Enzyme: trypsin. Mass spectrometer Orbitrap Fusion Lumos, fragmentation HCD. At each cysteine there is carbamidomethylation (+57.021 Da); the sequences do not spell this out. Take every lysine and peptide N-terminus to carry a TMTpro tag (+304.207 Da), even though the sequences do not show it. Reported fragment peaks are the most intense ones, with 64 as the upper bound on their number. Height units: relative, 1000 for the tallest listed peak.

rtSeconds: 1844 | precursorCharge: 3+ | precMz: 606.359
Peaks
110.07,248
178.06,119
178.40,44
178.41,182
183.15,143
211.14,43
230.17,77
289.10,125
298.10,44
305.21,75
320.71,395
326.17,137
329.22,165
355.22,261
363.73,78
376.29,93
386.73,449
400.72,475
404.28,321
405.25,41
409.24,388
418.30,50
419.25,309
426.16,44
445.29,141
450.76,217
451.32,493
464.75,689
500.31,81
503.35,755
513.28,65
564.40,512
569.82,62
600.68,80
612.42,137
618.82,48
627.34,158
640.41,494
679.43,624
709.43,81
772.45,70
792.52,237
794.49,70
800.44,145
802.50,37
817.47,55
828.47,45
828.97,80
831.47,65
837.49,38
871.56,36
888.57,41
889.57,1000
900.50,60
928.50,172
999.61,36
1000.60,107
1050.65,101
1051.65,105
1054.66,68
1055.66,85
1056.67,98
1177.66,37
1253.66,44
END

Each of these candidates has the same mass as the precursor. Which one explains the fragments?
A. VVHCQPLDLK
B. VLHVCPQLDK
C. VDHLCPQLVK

Choose A, VVHCQPLDLK. Matched b and y ions: 19 for A, 4 for B and 2 for C.

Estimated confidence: 0.99
Annotated peaks: 110.07: imm. H | 183.15: int PL-CO | 211.14: int PL | 289.10: int CQ | 298.10: int HC | 305.21: tag ion | 320.71: b3++ | 326.17: int PLD | 376.29: a1 | 400.72: b4++ | 404.28: b1 | 426.16: int HCQ | 445.29: y5++ | 451.32: y1 | 464.75: b5++ | 500.31: y6-H2O++ | 503.35: b2 | 513.28: b6++ | 564.40: y2 | 569.82: b7++ | 600.68: p-NH3+++ | 612.42: a3 | 618.82: b8-NH3++ | 627.34: b8++ | 640.41: b3 | 679.43: y3 | 772.45: a4 | 792.52: y4 | 800.44: b4 | 871.56: y5-H2O | 889.57: y5 | 900.50: a5 | 928.50: b5 | 999.61: y6-H2O | 1000.60: y6-NH3 | 1177.66: y7 | 1253.66: b8